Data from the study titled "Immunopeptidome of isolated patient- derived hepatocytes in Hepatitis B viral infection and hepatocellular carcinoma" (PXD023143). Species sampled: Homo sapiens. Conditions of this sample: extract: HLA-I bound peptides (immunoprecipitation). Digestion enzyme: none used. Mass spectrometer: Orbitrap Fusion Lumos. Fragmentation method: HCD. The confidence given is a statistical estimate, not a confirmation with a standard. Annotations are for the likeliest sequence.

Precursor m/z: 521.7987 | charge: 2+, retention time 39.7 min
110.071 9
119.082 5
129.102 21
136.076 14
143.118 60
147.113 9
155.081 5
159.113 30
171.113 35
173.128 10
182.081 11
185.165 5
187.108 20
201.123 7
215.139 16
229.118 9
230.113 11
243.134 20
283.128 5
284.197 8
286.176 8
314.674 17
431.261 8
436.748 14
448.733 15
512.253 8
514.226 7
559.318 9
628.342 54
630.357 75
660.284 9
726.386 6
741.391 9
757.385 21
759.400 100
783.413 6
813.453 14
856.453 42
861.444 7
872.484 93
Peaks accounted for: {"y1-H2O": 129.102, "a2": 143.118, "y1": 147.113, "b2": 171.113, "internal IE-CO": 215.139, "internal IE": 243.134, "b3": 284.197, "y4": 431.261, "y8²⁺": 436.748, "y5": 559.318, "y6": 630.357, "y7-H2O": 741.391, "y7": 759.400, "y8": 872.484}
Putative IDs:
  AVIEAQNAVK (confidence 0.99)
Modified residues: none | Formula: C45H79N13O15 | Bond coverage: 6 of 9 | Protein's organism: Homo sapiens | Neutral mass: 1041.583 Da | Order taken from the database: A1-V2, N7-V9